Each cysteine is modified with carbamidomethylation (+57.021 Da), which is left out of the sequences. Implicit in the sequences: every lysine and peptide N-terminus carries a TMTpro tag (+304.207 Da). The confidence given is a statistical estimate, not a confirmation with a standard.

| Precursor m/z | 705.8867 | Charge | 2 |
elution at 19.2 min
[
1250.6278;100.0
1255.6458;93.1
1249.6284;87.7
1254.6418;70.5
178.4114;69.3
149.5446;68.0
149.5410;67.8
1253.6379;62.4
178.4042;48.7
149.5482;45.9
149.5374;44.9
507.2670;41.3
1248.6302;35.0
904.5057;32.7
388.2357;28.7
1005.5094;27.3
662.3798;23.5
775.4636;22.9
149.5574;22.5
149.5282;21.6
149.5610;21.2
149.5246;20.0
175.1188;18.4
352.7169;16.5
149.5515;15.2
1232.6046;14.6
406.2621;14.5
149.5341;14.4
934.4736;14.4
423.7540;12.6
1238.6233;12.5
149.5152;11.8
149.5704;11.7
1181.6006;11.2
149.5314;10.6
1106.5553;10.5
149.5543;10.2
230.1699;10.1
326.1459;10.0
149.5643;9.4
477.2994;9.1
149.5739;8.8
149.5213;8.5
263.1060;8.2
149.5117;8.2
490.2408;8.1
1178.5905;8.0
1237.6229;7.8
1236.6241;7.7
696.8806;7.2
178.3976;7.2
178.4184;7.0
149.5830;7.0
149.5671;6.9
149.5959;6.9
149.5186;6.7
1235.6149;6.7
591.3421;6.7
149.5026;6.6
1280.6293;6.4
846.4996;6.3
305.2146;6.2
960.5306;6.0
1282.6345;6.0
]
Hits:
* TAGGAIEFGQR, probability 99%
Molecular formula: C55[13C]7H100N16[15N]2O19 | Precursor mass error: +0.1 ppm | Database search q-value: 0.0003
Matched peaks: 507.2670 (y4), 904.5057 (b7), 1005.5094 (y10), 662.3798 (b5), 775.4636 (b6), 175.1188 (y1), 406.2621 (b1), 934.4736 (y9), 477.2994 (b2), 490.2408 (y4-NH3), 696.8806 (p-H2O²⁺), 591.3421 (b4), 305.2146 (intact tag)

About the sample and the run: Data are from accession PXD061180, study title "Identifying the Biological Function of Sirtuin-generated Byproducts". Taxon: Homo sapiens. Sample details: strain: HCT116; material: cell lysate; extract: soluble fraction after 48-58 °C heat gradient; multiplexed treatments: water control, O-acetyl-ADP-ribose, ADP-ribose, nicotinamide, NAD, AMP (1 mM each). Proteins were digested with trypsin. The spectra come from Orbitrap Fusion Lumos, and fragmentation was by HCD.